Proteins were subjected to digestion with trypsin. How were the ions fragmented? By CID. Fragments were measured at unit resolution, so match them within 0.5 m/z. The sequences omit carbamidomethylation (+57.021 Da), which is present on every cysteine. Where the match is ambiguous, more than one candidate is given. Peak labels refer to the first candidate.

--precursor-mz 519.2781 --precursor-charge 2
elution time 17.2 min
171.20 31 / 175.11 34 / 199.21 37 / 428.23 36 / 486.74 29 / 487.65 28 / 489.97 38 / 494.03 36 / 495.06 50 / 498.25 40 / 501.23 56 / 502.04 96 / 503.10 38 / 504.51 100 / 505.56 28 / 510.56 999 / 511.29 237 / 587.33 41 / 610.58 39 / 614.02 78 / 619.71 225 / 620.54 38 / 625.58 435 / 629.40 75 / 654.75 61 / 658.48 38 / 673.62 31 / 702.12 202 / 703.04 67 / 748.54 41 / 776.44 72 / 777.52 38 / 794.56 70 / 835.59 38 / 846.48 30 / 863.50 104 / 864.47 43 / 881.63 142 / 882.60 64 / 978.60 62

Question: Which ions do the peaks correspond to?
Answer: y_1 at 175.11, y_5 at 610.58, y_7 at 794.56, y_8 at 881.63, b_4 at 428.23, b_6 at 629.40, b_8 at 863.50, b_5-NH3 at 498.25, b_8-NH3 at 846.48, a_7 at 748.54, a_8 at 835.59, p-H2O++ at 510.56, y_8 isotope at 882.60

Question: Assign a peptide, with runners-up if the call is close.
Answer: RSALSNFSR [99%]